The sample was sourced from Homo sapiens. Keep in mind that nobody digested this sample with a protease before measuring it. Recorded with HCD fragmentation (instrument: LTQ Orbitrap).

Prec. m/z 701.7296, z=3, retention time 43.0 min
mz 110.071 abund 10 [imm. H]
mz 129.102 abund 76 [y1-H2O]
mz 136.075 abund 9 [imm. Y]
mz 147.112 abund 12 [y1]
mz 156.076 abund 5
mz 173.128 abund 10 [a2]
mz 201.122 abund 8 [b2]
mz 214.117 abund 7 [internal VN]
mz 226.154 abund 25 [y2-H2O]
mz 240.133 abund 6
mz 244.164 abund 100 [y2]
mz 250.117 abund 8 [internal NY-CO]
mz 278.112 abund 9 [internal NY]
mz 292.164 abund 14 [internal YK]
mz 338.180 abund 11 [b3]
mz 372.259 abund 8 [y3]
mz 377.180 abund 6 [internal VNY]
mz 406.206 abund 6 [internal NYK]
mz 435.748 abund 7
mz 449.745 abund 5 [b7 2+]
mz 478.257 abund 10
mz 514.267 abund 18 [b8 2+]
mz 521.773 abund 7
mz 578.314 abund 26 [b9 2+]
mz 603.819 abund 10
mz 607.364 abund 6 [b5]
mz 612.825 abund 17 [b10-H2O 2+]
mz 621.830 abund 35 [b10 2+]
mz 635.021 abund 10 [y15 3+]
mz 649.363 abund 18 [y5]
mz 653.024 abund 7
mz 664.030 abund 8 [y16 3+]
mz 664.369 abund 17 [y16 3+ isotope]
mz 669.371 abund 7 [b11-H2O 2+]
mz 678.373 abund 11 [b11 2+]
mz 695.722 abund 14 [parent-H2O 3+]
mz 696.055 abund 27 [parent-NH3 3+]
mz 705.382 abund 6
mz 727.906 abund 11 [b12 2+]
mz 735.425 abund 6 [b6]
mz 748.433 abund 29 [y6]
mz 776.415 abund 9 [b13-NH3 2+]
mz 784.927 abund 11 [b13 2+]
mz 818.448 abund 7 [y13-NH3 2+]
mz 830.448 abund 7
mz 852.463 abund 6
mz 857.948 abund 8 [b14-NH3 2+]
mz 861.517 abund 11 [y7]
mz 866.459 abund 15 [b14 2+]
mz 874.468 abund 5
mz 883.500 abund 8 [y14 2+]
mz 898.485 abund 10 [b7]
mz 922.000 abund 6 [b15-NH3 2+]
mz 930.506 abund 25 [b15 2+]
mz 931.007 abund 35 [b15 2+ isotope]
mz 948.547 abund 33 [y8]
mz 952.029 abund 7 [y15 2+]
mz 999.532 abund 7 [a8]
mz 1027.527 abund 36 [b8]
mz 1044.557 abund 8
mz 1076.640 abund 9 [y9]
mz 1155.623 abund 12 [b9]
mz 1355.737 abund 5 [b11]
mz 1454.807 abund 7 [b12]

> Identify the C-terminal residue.
K = lysine.

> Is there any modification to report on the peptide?
No modification to report.

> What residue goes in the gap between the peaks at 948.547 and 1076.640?
The gap comes to 128.093. The residue that fits is lysine (K), residue mass 128.095.

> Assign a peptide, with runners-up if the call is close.
LSHLRQYEKSIVNYKPK
Probability: 0.99
Lower-ranked matches: none